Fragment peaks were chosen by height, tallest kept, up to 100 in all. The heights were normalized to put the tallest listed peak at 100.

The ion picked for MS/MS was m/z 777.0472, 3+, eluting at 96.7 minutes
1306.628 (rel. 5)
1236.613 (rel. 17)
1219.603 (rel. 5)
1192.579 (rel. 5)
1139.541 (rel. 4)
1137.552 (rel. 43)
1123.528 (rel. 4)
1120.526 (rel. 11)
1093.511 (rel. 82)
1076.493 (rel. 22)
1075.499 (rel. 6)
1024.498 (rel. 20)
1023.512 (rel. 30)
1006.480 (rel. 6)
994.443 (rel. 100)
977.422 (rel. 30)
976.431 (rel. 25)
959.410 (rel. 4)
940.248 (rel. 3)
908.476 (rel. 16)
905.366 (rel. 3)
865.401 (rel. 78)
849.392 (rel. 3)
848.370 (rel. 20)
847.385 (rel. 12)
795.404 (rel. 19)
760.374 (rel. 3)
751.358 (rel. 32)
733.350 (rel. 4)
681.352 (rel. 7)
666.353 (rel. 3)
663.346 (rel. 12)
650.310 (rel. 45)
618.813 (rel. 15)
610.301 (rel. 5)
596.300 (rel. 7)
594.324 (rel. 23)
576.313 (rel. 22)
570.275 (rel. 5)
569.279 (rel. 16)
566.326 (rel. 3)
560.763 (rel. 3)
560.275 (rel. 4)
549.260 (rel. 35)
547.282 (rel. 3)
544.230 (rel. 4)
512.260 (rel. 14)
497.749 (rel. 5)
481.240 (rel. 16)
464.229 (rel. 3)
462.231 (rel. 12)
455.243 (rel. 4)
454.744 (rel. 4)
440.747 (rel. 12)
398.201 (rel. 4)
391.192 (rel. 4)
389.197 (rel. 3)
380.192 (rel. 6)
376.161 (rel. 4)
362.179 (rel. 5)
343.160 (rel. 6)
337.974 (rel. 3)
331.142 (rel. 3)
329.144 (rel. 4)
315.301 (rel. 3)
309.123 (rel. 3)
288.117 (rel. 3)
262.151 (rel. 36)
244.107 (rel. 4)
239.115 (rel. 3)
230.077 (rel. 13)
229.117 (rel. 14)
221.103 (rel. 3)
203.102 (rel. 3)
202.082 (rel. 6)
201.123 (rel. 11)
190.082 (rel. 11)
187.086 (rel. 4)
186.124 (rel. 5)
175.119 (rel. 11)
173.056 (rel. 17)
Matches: unknown
Measured neutral mass: 2328.120 Da

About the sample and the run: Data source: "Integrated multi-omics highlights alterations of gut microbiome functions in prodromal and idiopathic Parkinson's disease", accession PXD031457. Recorded for this sample: organism: human gut metagenome; material: feces; clinical group: idiopathic REM sleep behaviour disorder. The peptides result from digestion with trypsin. Instrument | Q Exactive HF.